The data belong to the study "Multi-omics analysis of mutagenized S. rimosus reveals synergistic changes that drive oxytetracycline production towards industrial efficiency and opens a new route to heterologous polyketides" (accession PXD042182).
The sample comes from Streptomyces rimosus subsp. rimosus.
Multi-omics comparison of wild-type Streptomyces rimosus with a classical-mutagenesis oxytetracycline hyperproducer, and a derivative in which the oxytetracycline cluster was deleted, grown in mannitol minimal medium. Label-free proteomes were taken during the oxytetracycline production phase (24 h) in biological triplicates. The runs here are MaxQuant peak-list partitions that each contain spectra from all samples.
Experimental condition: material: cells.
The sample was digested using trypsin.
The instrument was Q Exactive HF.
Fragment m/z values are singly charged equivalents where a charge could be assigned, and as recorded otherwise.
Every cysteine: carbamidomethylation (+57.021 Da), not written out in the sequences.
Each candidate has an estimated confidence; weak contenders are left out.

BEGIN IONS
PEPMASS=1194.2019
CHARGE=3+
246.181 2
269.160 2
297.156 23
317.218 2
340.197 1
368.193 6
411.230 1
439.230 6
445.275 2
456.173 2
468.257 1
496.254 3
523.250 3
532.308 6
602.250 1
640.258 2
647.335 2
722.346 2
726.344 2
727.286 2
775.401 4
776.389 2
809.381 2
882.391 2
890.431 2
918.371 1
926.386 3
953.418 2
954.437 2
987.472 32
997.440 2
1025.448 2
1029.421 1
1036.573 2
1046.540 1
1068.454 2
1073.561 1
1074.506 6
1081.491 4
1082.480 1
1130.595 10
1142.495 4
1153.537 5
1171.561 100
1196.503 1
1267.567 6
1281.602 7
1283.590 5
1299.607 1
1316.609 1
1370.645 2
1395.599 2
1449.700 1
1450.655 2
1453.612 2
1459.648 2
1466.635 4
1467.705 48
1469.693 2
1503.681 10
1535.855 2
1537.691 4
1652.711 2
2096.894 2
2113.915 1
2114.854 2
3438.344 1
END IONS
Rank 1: AGAPAAGPESGSGAGEQAADTDSGTPAQPSPDQDSGAAVK - 99%
Modifications: none
Chemical formula: C144H226N44O63
Monoisotopic mass: 3579.5833 Da
Mass error: +0.1 ppm
Intensity explained: 80%
Cleavages seen: 25 of 39
Order not shown by the fragments: A1-P4, P8-E9, G11-A14, G15-E16, T21-T25, G36-A37, V39-K40
Annotated peaks: y2 = 246.181, y3 = 317.218, y5 = 445.275, y6 = 532.308, y7 = 647.335, y8 = 775.401, y9 = 890.431, y10 = 987.472, y11 = 1074.506, y12 = 1171.561, y13 = 1299.607, y14 = 1370.645, y15 = 1467.705, b4 = 297.156, b5 = 368.193, b6 = 439.230, b7 = 496.254, b9 = 722.346, b10 = 809.381, b14 = 1081.491, b16 = 1267.567, b17 = 1395.599, b18 = 1466.635, b19 = 1537.691, b20 = 1652.711, b25 = 2113.915, y12-H2O = 1153.537, y13-H2O = 1281.602, y15-H2O = 1449.700, a4 = 269.160, a5 = 340.197, a7 = 468.257, int(PDQD) = 456.173, int(PAAGPE) = 523.250, int(PSPDQD) = 640.258